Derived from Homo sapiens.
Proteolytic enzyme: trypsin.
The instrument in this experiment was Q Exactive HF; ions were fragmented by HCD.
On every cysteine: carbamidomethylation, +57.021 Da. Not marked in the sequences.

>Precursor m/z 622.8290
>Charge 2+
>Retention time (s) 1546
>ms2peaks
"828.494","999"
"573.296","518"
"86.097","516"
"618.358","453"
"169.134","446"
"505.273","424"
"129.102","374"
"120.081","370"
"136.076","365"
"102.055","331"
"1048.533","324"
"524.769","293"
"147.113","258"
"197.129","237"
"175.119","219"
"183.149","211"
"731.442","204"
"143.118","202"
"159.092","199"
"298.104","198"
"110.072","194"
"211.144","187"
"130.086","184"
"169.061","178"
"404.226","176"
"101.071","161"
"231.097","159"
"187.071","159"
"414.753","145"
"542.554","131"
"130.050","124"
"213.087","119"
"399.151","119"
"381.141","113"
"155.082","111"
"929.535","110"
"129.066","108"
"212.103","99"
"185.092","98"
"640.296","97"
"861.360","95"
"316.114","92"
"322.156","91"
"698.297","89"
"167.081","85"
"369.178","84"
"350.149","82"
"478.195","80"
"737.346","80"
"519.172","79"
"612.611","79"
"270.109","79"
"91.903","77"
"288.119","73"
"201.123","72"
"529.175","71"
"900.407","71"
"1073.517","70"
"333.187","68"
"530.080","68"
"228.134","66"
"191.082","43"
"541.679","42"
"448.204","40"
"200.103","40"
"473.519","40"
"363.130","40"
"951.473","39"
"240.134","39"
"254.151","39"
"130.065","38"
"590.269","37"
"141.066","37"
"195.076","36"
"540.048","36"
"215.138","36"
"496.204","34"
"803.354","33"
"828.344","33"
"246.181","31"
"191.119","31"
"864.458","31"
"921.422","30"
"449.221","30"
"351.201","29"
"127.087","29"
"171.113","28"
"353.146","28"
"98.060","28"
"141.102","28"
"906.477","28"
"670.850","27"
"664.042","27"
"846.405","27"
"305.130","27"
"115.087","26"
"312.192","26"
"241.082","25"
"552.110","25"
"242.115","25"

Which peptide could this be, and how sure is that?
EGETPLLTASAR [firm]

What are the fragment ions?
* 175.12 = y1
* 333.19 = y3
* 404.23 = y4
* 505.27 = y5
* 618.36 = y6
* 731.44 = y7
* 828.49 = y8
* 414.75 = y8 2+
* 929.54 = y9
* 187.07 = b2
* 316.11 = b3
* 169.06 = b2-H2O
* 298.10 = b3-H2O
* 399.15 = b4-H2O
* 496.20 = b5-H2O
* 102.06 = a1
* 288.12 = a3
* 312.19 = int TPL
* 86.10 = immonium L/I

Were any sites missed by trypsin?
Count: 0.

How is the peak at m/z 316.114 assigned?
Ion b3 is the peak at m/z 316.114: the first 3 residues (EGE), charge 1+.

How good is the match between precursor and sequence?
Since the calculated m/z is 622.8277, the error works out to +2.1 ppm.